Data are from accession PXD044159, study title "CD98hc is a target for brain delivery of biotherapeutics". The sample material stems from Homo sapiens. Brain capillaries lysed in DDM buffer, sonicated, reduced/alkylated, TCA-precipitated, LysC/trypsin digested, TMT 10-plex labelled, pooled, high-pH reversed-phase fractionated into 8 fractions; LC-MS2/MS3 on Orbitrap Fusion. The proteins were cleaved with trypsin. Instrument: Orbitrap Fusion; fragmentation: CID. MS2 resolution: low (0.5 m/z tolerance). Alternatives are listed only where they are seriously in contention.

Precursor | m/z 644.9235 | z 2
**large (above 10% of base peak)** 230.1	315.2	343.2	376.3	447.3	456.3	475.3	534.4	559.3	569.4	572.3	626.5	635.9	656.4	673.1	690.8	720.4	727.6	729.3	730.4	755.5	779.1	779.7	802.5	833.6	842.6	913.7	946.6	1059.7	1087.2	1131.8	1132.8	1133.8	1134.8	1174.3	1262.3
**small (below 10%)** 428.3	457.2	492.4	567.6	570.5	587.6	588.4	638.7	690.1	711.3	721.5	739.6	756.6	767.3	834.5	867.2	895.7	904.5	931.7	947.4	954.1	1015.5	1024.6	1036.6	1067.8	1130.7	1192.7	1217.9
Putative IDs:
1) (tmt)-LLLWSAK(tmt): 99%
Modifications: a TMT 6/10/11-plex tag on the N-terminus and a TMT 6/10/11-plex tag on K7 | Elemental formula: C57[13C]8H107N11[15N]2O13 | Monoisotopic mass: 1287.8320 Da | Cleavages seen: 6 of 6 | Protein match: Laminin subunit alpha-1 (LAMA1, P25391) | Residues: 1841-1847 | Species: Homo sapiens | Precursor neutral mass: 1287.832 Da | Stretches of unproven order: none
Peaks accounted for:
m/z 315.2: a1+
m/z 343.2: b1+
m/z 376.3: y1+
m/z 428.3: a2+
m/z 447.3: y2+
m/z 456.3: b2+
m/z 457.2: b2+ iso1
m/z 534.4: y3+
m/z 569.4: b3+
m/z 570.5: b3+ iso1
m/z 635.9: precursor-H2O++
m/z 720.4: y4+
m/z 721.5: y4+ iso1
m/z 755.5: b4+
m/z 756.6: b4+ iso1
m/z 833.6: y5+
m/z 834.5: y5+ iso1
m/z 842.6: b5+
m/z 913.7: b6+
m/z 946.6: y6+